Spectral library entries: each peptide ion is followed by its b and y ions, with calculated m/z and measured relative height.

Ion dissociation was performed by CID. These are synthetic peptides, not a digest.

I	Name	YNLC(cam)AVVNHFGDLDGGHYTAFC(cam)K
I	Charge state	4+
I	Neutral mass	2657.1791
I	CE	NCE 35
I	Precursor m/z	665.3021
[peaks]
peak_mz:263.128, I:0.49, ion:y4 2+; peak_mz:278.114, I:81.84, ion:b2
peak_mz:307.143, I:2.69, ion:y2; peak_mz:309.478, I:0.83, ion:y7 3+
peak_mz:328.485, I:0.95, ion:y8 3+; peak_mz:347.492, I:1.27, ion:y9 3+
peak_mz:391.198, I:42.24, ion:b3; peak_mz:395.184, I:0.24, ion:y6 2+
peak_mz:423.529, I:0.39, ion:y11 3+; peak_mz:454.212, I:3.20, ion:y3
peak_mz:463.713, I:10.00, ion:y7 2+; peak_mz:492.224, I:3.32, ion:y8 2+
peak_mz:520.735, I:100.00, ion:y9 2+; peak_mz:525.249, I:4.03, ion:y4
peak_mz:529.901, I:1.76, ion:y14 3+; peak_mz:536.256, I:6.70, ion:b9 2+
peak_mz:551.228, I:8.26, ion:b4; peak_mz:575.588, I:14.17, ion:y15 3+
peak_mz:578.248, I:5.34, ion:y10 2+; peak_mz:609.790, I:3.52, ion:b10 2+
peak_mz:622.265, I:7.04, ion:b5; peak_mz:626.297, I:12.73, ion:y5
peak_mz:638.301, I:7.93, ion:b11 2+; peak_mz:678.304, I:0.73, ion:b18 3+
peak_mz:679.648, I:77.59, ion:y18 3+; peak_mz:721.334, I:48.95, ion:b6
peak_mz:735.665, I:1.38, ion:b20 3+; peak_mz:752.356, I:3.86, ion:b13 2+
peak_mz:789.360, I:25.02, ion:y6; peak_mz:809.870, I:23.96, ion:b14 2+
peak_mz:832.379, I:94.97, ion:y22 3+; peak_mz:838.032, I:8.23, ion:b22 3+
peak_mz:838.380, I:2.26, ion:b15 2+; peak_mz:862.878, I:12.38, ion:y15 2+
peak_mz:926.419, I:1.72, ion:y7; peak_mz:934.445, I:1.37, ion:b8
peak_mz:935.420, I:2.86, ion:b17 2+; peak_mz:983.440, I:0.88, ion:y8
peak_mz:1016.952, I:0.21, ion:b18 2+; peak_mz:1040.462, I:3.18, ion:y9
peak_mz:1067.476, I:0.50, ion:b19 2+; peak_mz:1071.504, I:1.79, ion:b9
peak_mz:1102.995, I:1.26, ion:b20 2+; peak_mz:1134.502, I:3.51, ion:y20 2+
peak_mz:1155.489, I:1.18, ion:y10; peak_mz:1176.529, I:3.04, ion:b21 2+
peak_mz:1191.044, I:0.18, ion:y21 2+; peak_mz:1218.572, I:0.30, ion:b10
peak_mz:1256.544, I:0.06, ion:b22 2+; peak_mz:1268.573, I:0.44, ion:y11
peak_mz:1275.594, I:0.18, ion:b11; peak_mz:1440.621, I:0.60, ion:y13
peak_mz:1732.775, I:0.13, ion:b16

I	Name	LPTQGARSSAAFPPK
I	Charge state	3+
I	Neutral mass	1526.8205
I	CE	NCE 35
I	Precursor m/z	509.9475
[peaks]
peak_mz:147.113, I:1.29, ion:y1; peak_mz:171.113, I:2.12, ion:y3 2+
peak_mz:211.144, I:10.59, ion:b2; peak_mz:244.166, I:4.45, ion:y2
peak_mz:280.166, I:1.05, ion:y5 2+; peak_mz:312.192, I:2.58, ion:b3
peak_mz:341.218, I:12.91, ion:y3; peak_mz:359.200, I:3.48, ion:y7 2+
peak_mz:362.709, I:4.81, ion:b7 2+; peak_mz:406.225, I:7.97, ion:b8 2+
peak_mz:440.250, I:17.52, ion:b4; peak_mz:449.741, I:4.65, ion:b9 2+
peak_mz:480.767, I:17.63, ion:y9 2+; peak_mz:488.287, I:51.54, ion:y4
peak_mz:516.285, I:2.38, ion:y10 2+; peak_mz:520.778, I:2.59, ion:b11 2+
peak_mz:544.796, I:30.14, ion:y11 2+; peak_mz:559.324, I:7.04, ion:y5
peak_mz:568.309, I:2.57, ion:b6; peak_mz:594.312, I:16.00, ion:b12 2+
peak_mz:608.825, I:16.07, ion:y12 2+; peak_mz:630.361, I:10.40, ion:y6
peak_mz:659.349, I:100.00, ion:y13 2+; peak_mz:691.365, I:10.39, ion:b14 2+
peak_mz:707.875, I:63.22, ion:y14 2+; peak_mz:717.393, I:1.72, ion:y7
peak_mz:724.410, I:3.60, ion:b7; peak_mz:804.425, I:3.14, ion:y8
peak_mz:811.442, I:1.09, ion:b8; peak_mz:898.474, I:0.51, ion:b9
peak_mz:960.526, I:0.38, ion:y9; peak_mz:969.511, I:0.16, ion:b10
peak_mz:1040.548, I:0.66, ion:b11; peak_mz:1088.585, I:0.16, ion:y11
peak_mz:1187.617, I:1.71, ion:b12; peak_mz:1216.643, I:0.11, ion:y12

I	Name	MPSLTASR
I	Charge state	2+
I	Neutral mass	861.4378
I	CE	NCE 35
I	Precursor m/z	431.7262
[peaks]
peak_mz:175.119, I:4.31, ion:y1; peak_mz:229.101, I:12.73, ion:b2
peak_mz:262.151, I:3.28, ion:y2; peak_mz:274.164, I:0.47, ion:y5 2+
peak_mz:316.133, I:5.44, ion:b3; peak_mz:317.680, I:1.53, ion:y6 2+
peak_mz:333.188, I:8.69, ion:y3; peak_mz:366.206, I:100.00, ion:y7 2+
peak_mz:434.236, I:0.61, ion:y4; peak_mz:530.264, I:2.34, ion:b5
peak_mz:547.320, I:22.63, ion:y5; peak_mz:601.301, I:1.14, ion:b6
peak_mz:634.352, I:47.14, ion:y6; peak_mz:688.333, I:0.78, ion:b7
peak_mz:731.405, I:53.03, ion:y7

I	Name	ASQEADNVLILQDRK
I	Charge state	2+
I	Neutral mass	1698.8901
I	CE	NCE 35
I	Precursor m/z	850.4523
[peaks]
peak_mz:287.135, I:0.50, ion:b3; peak_mz:303.214, I:19.34, ion:y2
peak_mz:416.178, I:6.48, ion:b4; peak_mz:418.241, I:13.32, ion:y3
peak_mz:443.279, I:1.32, ion:y7 2+; peak_mz:487.215, I:3.05, ion:b5
peak_mz:546.299, I:29.79, ion:y4; peak_mz:549.835, I:4.14, ion:y9 2+
peak_mz:602.242, I:11.61, ion:b6; peak_mz:607.349, I:3.66, ion:y10 2+
peak_mz:642.867, I:17.66, ion:y11 2+; peak_mz:659.383, I:100.00, ion:y5
peak_mz:707.388, I:8.95, ion:y12 2+; peak_mz:716.285, I:4.49, ion:b7
peak_mz:771.418, I:11.31, ion:y13 2+; peak_mz:772.468, I:50.63, ion:y6
peak_mz:777.400, I:1.30, ion:b14 2+; peak_mz:814.934, I:40.89, ion:y14 2+
peak_mz:815.353, I:40.89, ion:b8; peak_mz:885.552, I:68.07, ion:y7
peak_mz:928.437, I:19.01, ion:b9; peak_mz:984.620, I:17.11, ion:y8
peak_mz:1041.521, I:22.14, ion:b10; peak_mz:1098.663, I:67.63, ion:y9
peak_mz:1154.605, I:11.04, ion:b11; peak_mz:1213.690, I:28.44, ion:y10
peak_mz:1282.664, I:3.47, ion:b12; peak_mz:1284.727, I:25.29, ion:y11
peak_mz:1397.691, I:12.30, ion:b13; peak_mz:1413.770, I:9.39, ion:y12
peak_mz:1541.828, I:1.00, ion:y13; peak_mz:1553.792, I:1.78, ion:b14

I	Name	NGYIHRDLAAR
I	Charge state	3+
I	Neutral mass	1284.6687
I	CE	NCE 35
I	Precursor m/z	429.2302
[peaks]
peak_mz:159.100, I:0.71, ion:y3 2+; peak_mz:172.072, I:5.82, ion:b2
peak_mz:175.119, I:3.23, ion:y1; peak_mz:246.156, I:2.28, ion:y2
peak_mz:273.156, I:1.94, ion:y5 2+; peak_mz:293.143, I:1.24, ion:b5 2+
peak_mz:317.193, I:12.01, ion:y3; peak_mz:335.135, I:35.11, ion:b3
peak_mz:351.206, I:37.82, ion:y6 2+; peak_mz:371.193, I:8.41, ion:b6 2+
peak_mz:419.736, I:71.34, ion:y7 2+; peak_mz:430.277, I:1.03, ion:y4
peak_mz:448.219, I:6.01, ion:b4; peak_mz:476.278, I:100.00, ion:y8 2+
peak_mz:485.249, I:17.92, ion:b8 2+; peak_mz:520.767, I:7.75, ion:b9 2+
peak_mz:545.304, I:15.86, ion:y5; peak_mz:556.286, I:12.15, ion:b10 2+
peak_mz:557.809, I:57.52, ion:y9 2+; peak_mz:585.278, I:5.49, ion:b5
peak_mz:586.320, I:78.37, ion:y10 2+; peak_mz:701.405, I:4.32, ion:y6
peak_mz:838.464, I:0.80, ion:y7; peak_mz:856.406, I:0.51, ion:b7

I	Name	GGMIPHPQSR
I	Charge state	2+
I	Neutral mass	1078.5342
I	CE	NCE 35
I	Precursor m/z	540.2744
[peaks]
peak_mz:175.119, I:0.60, ion:y1; peak_mz:246.091, I:17.30, ion:b3
peak_mz:262.151, I:1.21, ion:y2; peak_mz:297.147, I:0.08, ion:b6 2+
peak_mz:312.664, I:4.47, ion:y5 2+; peak_mz:359.175, I:8.73, ion:b4
peak_mz:361.191, I:32.40, ion:y6 2+; peak_mz:390.210, I:0.70, ion:y3
peak_mz:409.703, I:0.17, ion:b8 2+; peak_mz:417.733, I:7.73, ion:y7 2+
peak_mz:453.219, I:0.25, ion:b9 2+; peak_mz:456.228, I:2.08, ion:b5
peak_mz:483.253, I:2.04, ion:y8 2+; peak_mz:487.262, I:28.37, ion:y4
peak_mz:511.764, I:7.80, ion:y9 2+; peak_mz:593.286, I:9.87, ion:b6
peak_mz:624.321, I:4.20, ion:y5; peak_mz:690.339, I:0.31, ion:b7
peak_mz:721.374, I:100.00, ion:y6; peak_mz:818.398, I:3.59, ion:b8
peak_mz:834.458, I:1.58, ion:y7; peak_mz:905.430, I:0.85, ion:b9
peak_mz:965.499, I:0.35, ion:y8